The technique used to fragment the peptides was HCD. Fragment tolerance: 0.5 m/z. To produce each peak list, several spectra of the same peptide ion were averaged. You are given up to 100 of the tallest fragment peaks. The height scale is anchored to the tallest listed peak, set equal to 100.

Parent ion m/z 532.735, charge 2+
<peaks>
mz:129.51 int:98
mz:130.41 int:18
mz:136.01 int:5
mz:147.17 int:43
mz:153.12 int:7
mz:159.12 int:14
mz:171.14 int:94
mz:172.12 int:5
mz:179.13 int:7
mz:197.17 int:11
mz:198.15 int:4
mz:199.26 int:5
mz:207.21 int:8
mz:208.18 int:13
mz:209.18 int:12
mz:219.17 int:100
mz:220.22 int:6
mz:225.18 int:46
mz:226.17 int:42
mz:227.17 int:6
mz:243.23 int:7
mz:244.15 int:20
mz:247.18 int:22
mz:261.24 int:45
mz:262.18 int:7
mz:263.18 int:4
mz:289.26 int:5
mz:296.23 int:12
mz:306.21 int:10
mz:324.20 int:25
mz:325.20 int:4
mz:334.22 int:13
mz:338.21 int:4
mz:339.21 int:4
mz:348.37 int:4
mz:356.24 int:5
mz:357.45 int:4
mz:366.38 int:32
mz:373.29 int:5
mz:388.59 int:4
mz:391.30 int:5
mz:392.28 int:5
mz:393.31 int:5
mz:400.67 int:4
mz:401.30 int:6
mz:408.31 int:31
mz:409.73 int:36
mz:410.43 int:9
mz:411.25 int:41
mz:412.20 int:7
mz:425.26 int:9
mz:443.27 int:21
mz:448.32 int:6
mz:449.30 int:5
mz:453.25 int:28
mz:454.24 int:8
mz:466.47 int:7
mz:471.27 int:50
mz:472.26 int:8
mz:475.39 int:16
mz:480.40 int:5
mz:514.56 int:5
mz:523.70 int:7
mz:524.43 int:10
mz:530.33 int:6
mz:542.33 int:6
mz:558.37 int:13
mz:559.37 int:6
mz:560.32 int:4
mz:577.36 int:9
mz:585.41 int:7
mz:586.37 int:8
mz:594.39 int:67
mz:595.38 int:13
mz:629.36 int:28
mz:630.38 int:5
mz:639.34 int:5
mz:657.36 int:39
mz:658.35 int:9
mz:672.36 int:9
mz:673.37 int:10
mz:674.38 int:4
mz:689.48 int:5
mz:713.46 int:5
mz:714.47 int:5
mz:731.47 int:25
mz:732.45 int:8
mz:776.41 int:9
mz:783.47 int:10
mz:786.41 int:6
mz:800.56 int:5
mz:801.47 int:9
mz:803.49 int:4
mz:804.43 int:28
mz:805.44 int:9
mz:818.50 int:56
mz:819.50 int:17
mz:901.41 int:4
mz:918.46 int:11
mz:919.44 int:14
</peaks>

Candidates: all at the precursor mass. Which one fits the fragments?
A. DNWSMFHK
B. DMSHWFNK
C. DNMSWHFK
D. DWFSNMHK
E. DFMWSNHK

B fits best. How many b and y ions match? 4 for A, 15 for B, 4 for C, 4 for D and 6 for E.

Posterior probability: 0.99
Labelled peaks:
147.17	y1
159.12	Imm-W
219.17	a2
243.23	y2-H2O
247.18	b2
261.24	y2
306.21	a3
334.22	b3
366.38	y5^2
391.30	y3-NH3
408.31	y3
409.73	y6^2
443.27	a4
453.25	b4-H2O
454.24	b4-H2O isotope
471.27	b4
472.26	b4 isotope
475.39	y7^2
577.36	y4-NH3
594.39	y4
595.38	y4 isotope
629.36	a5
639.34	b5-H2O
657.36	b5
658.35	b5 isotope
713.46	y5-H2O
714.47	y5-NH3
731.47	y5
732.45	y5 isotope
776.41	a6
786.41	b6-H2O
800.56	y6-H2O
801.47	y6-NH3
804.43	b6
805.44	b6 isotope
818.50	y6
819.50	y6 isotope
901.41	b7-NH3
918.46	b7